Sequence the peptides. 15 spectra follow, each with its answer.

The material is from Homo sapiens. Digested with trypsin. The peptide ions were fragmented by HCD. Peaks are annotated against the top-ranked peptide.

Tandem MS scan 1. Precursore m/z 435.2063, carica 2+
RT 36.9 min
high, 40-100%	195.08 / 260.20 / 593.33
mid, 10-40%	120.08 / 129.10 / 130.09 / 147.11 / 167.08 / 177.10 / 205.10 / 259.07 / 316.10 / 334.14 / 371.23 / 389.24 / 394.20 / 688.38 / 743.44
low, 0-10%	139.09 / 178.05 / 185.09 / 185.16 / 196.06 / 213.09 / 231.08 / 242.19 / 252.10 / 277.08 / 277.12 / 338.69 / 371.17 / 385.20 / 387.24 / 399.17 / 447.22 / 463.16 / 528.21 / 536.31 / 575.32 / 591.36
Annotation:
147.11 y(1)
260.20 y(2)
389.24 y(3)
536.31 y(4)
593.33 y(5)
277.08 b(2)
129.10 y(1)-18
130.09 y(1)-17
242.19 y(2)-18
371.23 y(3)-18
575.32 y(5)-18
213.09 b(2)-64
259.07 b(2)-18
316.10 b(3)-18
463.16 b(4)-18
177.10 int. GF-28
205.10 int. GF
277.12 int. FE
334.14 int. GFE
447.22 int. GFEL
120.08 F immonium
Ranking:
- EM[Oxidation]GFELK (high)
Theoretical neutral mass: 868.4001 Da | Precursor error: -2.3 ppm

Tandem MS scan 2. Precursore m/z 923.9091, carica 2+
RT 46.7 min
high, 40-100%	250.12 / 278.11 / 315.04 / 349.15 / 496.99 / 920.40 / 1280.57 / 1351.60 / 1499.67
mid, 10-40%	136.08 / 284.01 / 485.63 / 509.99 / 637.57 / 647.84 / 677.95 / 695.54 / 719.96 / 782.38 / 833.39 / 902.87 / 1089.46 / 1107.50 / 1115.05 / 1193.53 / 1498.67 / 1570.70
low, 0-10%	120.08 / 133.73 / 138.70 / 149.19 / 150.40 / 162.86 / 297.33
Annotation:
833.39 y(7)
920.40 y(8)
1193.53 y(10)
1280.57 y(11)
1351.60 y(12)
1498.67 y(13)
278.11 b(2)
349.15 b(3)
1089.46 y(9)-17
250.12 a(2)
120.08 F immonium
136.08 Y immonium
1499.67 y(13) iso1
Ranking:
- NYAFASSWSTSYSGYR (fairly high)
Theoretical neutral mass: 1845.7958 Da | Precursor error: +4.2 ppm

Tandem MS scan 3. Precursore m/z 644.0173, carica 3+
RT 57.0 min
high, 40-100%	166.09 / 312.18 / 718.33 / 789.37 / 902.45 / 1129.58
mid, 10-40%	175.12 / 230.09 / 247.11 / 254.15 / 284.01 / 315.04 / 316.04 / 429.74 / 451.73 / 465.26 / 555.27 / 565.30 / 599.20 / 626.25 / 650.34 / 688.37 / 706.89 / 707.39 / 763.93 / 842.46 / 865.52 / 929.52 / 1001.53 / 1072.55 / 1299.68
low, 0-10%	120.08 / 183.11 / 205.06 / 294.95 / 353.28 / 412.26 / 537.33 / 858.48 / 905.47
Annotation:
175.12 y(1)
312.18 y(2)
718.33 y(5)
789.37 y(6)
902.45 y(7)
451.73 y(7)(2+)
1001.53 y(8)
1072.55 y(9)
1129.58 y(10)
565.30 y(10)(2+)
1299.68 y(12)
650.34 y(12)(2+)
706.89 y(13)(2+)
842.46 y(16)(2+)
247.11 b(2)
688.37 b(7)
858.48 b(9)
929.52 b(10)
183.11 b(2)-64
865.52 b(10)-64
205.06 int. M[Oxidation]G
707.39 y(13)(2+) iso1
Ranking:
- VM[Oxidation]GTLLGLGAVLAYQDHR (high)
Theoretical neutral mass: 1929.0142 Da | Precursor error: +8.2 ppm

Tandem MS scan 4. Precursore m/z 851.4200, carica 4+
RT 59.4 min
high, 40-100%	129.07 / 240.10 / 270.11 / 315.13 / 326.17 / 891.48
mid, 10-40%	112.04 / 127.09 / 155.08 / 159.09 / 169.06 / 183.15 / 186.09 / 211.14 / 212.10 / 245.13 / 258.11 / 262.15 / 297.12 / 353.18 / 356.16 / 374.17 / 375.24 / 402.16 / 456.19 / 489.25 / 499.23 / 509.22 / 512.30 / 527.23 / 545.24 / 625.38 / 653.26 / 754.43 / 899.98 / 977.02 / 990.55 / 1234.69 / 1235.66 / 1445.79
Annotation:
262.15 y(2)
375.24 y(3)
512.30 y(4)
625.38 y(5)
754.43 y(6)
891.48 y(7)
990.55 y(8)
1234.69 y(10)
1445.79 y(12)
258.11 b(2)
315.13 b(3)
402.16 b(4)
245.13 y(2)-17
240.10 b(2)-18
297.12 b(3)-18
374.17 a(4)
127.09 int. PG-28
155.08 int. PG
183.15 int. PL-28
186.09 int. QG
211.14 int. PL
212.10 int. PN
270.11 int. PGD
326.17 int. PLD
353.18 int. PTPG
456.19 int. PGDW
527.23 int. PGDWA
159.09 W immonium
Ranking:
- [Acetyl]-SQGSPGDWAPLDPTPGPPASPNPFVHELHLSR (fairly high)
Theoretical neutral mass: 3401.6429 Da | Precursor error: +2.3 ppm

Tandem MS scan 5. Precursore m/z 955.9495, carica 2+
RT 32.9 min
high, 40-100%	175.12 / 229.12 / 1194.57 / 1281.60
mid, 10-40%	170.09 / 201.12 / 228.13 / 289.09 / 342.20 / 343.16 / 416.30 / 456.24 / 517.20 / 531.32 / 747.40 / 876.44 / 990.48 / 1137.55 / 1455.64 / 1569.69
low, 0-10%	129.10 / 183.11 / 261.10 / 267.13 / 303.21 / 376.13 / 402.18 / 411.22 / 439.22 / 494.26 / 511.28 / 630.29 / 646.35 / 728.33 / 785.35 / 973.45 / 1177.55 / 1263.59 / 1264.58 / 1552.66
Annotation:
175.12 y(1)
303.21 y(2)
416.30 y(3)
531.32 y(4)
646.35 y(5)
747.40 y(6)
876.44 y(7)
990.48 y(8)
1137.55 y(9)
1194.57 y(10)
1281.60 y(11)
630.29 b(5)
973.45 y(8)-17
1177.55 y(10)-17
1263.59 y(11)-18
1264.58 y(11)-17
129.10 a(1)
201.12 int. DI-28
228.13 int. IN
229.12 int. DI
343.16 int. DIN
Ranking:
- [Carbamyl]-IDINMSGFNETDDLKR (high)
Theoretical neutral mass: 1909.8840 Da | Precursor error: +0.2 ppm

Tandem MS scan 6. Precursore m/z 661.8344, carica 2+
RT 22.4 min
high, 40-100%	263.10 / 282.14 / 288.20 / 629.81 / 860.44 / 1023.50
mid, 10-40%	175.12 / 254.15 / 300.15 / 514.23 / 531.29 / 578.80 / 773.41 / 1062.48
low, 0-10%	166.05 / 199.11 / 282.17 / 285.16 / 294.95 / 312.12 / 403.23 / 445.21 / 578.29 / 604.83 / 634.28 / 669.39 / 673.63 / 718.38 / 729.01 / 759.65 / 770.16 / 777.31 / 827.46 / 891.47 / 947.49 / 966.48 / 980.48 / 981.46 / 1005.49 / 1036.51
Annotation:
175.12 y(1)
288.20 y(2)
403.23 y(3)
531.29 y(4)
773.41 y(6)
860.44 y(7)
1023.50 y(8)
300.15 b(2)
1005.49 y(8)-18
282.14 b(2)-18
445.21 b(3)-18
Ranking:
- [Acetyl]-EKYSLEQDIR (high)
Theoretical neutral mass: 1321.6514 Da | Precursor error: +2.2 ppm

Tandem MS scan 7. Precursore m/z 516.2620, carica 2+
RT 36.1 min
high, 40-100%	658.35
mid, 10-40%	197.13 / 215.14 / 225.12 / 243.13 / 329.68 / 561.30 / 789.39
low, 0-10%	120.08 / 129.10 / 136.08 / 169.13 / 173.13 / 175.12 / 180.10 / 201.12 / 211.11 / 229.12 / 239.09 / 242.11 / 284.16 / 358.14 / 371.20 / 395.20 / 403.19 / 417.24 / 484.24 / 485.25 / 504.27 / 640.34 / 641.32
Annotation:
175.12 y(1)
417.24 y(3)
504.27 y(4)
561.30 y(5)
658.35 y(6)
329.68 y(6)(2+)
789.39 y(7)
395.20 y(7)(2+)
243.13 b(2)
640.34 y(6)-18
641.32 y(6)-17
225.12 b(2)-18
215.14 a(2)
173.13 int. SL-28
201.12 int. SL
242.11 int. PGS
484.24 int. PGSLE
Ranking:
- [Acetyl]-SLMPGSLER (high)
Theoretical neutral mass: 1030.5117 Da | Precursor error: -2.2 ppm

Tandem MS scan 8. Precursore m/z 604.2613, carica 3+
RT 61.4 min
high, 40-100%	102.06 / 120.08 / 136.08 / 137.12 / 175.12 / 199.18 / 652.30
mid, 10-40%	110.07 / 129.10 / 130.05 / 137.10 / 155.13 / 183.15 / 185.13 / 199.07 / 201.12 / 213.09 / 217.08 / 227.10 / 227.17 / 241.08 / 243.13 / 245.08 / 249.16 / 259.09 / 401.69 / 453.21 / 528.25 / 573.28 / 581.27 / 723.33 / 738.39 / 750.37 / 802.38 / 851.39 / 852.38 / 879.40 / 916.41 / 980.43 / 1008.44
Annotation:
175.12 y(1)
453.21 y(3)
581.27 y(4)
652.30 y(5)
723.33 y(6)
852.38 y(7)
259.09 b(2)
241.08 b(2)-18
102.06 a(1)
136.08 Y immonium
Ranking:
- EEAGGGISEEEAAQYDR (fairly high)
Theoretical neutral mass: 1809.7653 Da | Precursor error: -1.8 ppm

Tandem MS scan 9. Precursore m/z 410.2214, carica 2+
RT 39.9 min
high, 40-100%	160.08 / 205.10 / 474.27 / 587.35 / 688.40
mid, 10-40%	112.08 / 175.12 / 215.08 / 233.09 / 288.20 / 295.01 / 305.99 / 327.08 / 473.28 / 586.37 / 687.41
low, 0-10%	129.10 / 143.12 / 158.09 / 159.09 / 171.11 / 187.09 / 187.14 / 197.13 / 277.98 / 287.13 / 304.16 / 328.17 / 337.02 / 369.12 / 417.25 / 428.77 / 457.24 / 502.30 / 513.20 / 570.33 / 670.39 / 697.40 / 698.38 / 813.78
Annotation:
175.12 y(1)
304.16 y(2)
417.25 y(3)
474.27 y(4)
587.35 y(5)
688.40 y(6)
233.09 b(2)
158.09 y(1)-17
287.13 y(2)-17
457.24 y(4)-17
570.33 y(5)-17
670.39 y(6)-18
215.08 b(2)-18
328.17 b(3)-18
205.10 a(2)
143.12 int. LG-28
171.11 int. LG
Ranking:
- MTLGLQ[Deamidated]R (high)
Theoretical neutral mass: 818.4320 Da | Precursor error: -4.6 ppm

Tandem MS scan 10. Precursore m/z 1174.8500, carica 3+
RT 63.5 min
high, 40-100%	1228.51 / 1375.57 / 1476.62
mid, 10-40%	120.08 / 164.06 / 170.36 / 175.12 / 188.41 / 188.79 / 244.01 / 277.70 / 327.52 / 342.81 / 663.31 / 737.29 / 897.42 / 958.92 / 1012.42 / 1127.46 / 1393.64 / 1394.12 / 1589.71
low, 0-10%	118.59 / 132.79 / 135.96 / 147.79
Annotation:
175.12 y(1)
663.31 y(5)
1012.42 y(8)
1127.46 y(9)
1228.51 y(10)
1375.57 y(11)
1476.62 y(12)
1589.71 y(13)
1393.64 y(24)(2+)
737.29 b(7)
958.92 b(18)-17(2+)
120.08 F immonium
Ranking:
- FDSGSGWPSFHDVINSEAITFTDDFSYGMHR (fairly high)
Theoretical neutral mass: 3521.5259 Da | Precursor error: +0.6 ppm

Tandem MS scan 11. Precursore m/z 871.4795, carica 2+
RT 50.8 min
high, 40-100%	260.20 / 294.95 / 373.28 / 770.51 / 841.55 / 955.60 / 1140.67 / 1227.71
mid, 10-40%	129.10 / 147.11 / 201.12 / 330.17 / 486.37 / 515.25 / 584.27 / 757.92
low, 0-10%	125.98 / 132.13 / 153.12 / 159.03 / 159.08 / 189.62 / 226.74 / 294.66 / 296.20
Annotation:
147.11 y(1)
260.20 y(2)
373.28 y(3)
486.37 y(4)
770.51 y(7)
841.55 y(8)
955.60 y(9)
1140.67 y(11)
1227.71 y(12)
330.17 b(3)
515.25 b(5)
129.10 y(1)-18
584.27 b(6)-18
201.12 a(2)
159.08 int. TG
Ranking:
- N[Deamidated]LTGQSGQNAGNLIILK (fairly high)
Theoretical neutral mass: 1740.9370 Da | Precursor error: +4.3 ppm

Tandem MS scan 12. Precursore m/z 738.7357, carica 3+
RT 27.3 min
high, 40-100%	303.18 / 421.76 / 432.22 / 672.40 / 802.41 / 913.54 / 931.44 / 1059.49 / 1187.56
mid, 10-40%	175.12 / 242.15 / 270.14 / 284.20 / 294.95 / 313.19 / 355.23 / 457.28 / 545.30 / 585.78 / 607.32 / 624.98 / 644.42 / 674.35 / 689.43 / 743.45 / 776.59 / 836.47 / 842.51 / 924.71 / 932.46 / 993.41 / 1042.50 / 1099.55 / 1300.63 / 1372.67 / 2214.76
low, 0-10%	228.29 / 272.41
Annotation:
175.12 y(1)
303.18 y(2)
432.22 y(3)
545.30 y(4)
674.35 y(5)
802.41 y(6)
931.44 y(7)
1187.56 y(9)
284.20 b(2)
242.15 int. LQ
313.19 int. ALQ
Ranking:
- [Acetyl]-LKNAFVKALQQEQEIEQR (high)
Theoretical neutral mass: 2213.1804 Da | Precursor error: +2.2 ppm

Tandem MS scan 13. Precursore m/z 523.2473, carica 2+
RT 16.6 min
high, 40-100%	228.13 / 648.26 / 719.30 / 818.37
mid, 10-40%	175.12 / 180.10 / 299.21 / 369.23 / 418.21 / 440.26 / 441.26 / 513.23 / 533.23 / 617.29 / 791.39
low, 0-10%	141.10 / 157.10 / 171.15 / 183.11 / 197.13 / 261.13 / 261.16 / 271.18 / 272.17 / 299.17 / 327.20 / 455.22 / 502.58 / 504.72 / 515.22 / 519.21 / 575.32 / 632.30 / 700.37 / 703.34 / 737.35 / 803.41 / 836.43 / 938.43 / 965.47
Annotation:
175.12 y(1)
418.21 y(4)
533.23 y(5)
648.26 y(6)
719.30 y(7)
818.37 y(8)
228.13 b(3)
327.20 b(4)
515.22 y(5)-18
299.21 a(4)
157.10 int. GV
Ranking:
- AGVVAN[Deamidated]DAGDR (high)
Theoretical neutral mass: 1044.4836 Da | Precursor error: -3.4 ppm

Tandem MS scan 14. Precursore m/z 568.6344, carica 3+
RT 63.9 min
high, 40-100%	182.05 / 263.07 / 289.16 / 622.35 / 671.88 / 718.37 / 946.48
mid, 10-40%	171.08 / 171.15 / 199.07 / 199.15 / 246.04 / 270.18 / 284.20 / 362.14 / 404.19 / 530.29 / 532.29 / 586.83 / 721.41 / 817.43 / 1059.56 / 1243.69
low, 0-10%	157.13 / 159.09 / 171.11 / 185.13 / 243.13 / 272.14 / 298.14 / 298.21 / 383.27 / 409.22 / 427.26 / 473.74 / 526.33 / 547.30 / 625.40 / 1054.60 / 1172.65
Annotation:
289.16 y(2)
404.19 y(3)
532.29 y(4)
718.37 y(5)
817.43 y(6)
409.22 y(6)(2+)
946.48 y(7)
473.74 y(7)(2+)
1059.56 y(8)
530.29 y(8)(2+)
1172.65 y(9)
586.83 y(9)(2+)
1243.69 y(10)
622.35 y(10)(2+)
671.88 y(11)(2+)
721.41 y(12)(2+)
263.07 b(2)
362.14 b(3)
272.14 y(2)-17
199.07 b(2)-64
298.14 b(3)-64
547.30 prec-64(3+)
157.13 int. AL-28
171.11 int. VA
171.15 int. VV-28
185.13 int. AL
199.15 int. VV
243.13 int. LE
270.18 int. VVA
284.20 int. VAL
298.21 int. ALL
383.27 int. VVAL
427.26 int. ALLE
159.09 W immonium
Ranking:
- DM[Oxidation]VVALLEVWKDNR (high)
Theoretical neutral mass: 1702.8712 Da | Precursor error: +5.9 ppm

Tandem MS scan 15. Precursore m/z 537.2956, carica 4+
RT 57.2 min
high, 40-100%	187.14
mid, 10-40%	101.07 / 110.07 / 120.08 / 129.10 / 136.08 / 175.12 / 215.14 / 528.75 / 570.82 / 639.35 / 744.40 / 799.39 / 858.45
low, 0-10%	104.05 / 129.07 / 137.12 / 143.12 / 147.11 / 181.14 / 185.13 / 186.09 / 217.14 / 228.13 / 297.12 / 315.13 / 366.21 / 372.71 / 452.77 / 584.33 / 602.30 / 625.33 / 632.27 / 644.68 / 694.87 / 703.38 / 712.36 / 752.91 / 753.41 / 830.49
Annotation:
175.12 y(1)
570.82 y(11)(2+)
639.35 y(12)(2+)
703.38 y(13)(2+)
752.91 y(14)(2+)
644.68 y(18)(3+)
215.14 b(2)
694.87 y(13)-17(2+)
744.40 y(14)-17(2+)
187.14 a(2)
186.09 int. GQ
228.13 int. VQ
297.12 int. EGQ-18
315.13 int. EGQ
101.07 Q immonium
110.07 H immonium
753.41 y(14)(2+) iso1
Ranking:
- TLEGQLVQHPGPGIPRPGHR (fairly high)
Theoretical neutral mass: 2145.1556 Da | Precursor error: -1.1 ppm